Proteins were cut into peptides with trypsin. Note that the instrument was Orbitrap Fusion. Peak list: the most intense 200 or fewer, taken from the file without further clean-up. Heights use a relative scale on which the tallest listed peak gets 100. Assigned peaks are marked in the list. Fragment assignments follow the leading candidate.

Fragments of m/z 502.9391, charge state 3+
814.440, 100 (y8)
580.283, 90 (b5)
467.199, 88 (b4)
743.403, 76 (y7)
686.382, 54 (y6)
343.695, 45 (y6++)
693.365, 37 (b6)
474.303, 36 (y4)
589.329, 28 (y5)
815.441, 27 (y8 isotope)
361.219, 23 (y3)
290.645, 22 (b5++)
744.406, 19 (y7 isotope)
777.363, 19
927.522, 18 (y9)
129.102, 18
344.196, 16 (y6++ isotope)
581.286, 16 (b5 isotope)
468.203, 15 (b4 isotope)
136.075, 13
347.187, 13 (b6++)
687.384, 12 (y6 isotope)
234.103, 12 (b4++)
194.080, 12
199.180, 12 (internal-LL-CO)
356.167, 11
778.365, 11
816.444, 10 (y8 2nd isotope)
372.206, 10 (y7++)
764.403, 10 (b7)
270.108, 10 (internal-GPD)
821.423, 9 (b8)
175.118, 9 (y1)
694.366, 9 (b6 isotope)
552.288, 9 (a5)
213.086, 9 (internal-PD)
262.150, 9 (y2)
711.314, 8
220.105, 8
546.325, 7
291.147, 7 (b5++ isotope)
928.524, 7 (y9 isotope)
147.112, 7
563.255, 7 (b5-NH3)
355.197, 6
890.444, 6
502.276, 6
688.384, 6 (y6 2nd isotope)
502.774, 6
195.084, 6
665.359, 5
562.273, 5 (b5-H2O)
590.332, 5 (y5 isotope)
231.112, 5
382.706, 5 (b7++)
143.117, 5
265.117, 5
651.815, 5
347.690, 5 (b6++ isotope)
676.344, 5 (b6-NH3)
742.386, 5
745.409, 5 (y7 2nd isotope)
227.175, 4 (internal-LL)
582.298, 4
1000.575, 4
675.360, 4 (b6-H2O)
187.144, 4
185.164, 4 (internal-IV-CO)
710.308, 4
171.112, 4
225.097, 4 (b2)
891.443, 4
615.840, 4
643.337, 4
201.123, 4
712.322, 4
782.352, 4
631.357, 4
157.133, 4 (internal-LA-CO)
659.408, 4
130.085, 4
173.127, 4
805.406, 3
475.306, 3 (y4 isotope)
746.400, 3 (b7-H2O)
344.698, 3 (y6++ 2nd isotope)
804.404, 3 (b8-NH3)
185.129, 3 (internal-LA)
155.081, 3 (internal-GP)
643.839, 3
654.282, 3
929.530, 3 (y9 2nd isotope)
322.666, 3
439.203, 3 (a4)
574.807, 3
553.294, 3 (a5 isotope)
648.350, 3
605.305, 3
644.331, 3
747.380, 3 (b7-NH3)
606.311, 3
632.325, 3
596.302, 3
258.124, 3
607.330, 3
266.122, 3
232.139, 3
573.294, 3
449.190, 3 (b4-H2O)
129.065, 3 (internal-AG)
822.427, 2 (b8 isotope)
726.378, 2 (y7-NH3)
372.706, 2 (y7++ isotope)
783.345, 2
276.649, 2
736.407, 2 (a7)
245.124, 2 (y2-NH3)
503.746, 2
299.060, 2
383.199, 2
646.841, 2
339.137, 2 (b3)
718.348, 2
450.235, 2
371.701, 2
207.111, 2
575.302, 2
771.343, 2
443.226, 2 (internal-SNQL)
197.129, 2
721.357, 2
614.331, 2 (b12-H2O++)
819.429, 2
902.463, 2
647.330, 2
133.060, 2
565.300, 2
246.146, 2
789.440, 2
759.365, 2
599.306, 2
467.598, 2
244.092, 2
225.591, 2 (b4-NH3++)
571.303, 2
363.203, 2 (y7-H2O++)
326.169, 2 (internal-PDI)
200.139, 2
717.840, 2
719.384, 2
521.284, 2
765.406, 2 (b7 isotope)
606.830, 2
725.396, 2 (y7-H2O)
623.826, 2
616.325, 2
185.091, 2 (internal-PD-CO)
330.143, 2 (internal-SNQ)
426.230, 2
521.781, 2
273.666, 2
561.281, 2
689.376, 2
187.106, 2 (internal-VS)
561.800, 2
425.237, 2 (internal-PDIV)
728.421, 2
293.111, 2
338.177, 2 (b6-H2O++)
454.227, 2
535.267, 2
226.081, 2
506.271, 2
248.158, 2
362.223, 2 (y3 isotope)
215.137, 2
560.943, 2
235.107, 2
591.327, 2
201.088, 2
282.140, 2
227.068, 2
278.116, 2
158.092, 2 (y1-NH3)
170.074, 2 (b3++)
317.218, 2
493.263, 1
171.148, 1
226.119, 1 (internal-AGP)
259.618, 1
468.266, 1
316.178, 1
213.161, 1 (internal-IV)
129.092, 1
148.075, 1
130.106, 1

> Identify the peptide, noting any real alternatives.
HSNQLLAGPDIVSR
Confidence: almost certain
Other possibilities: none found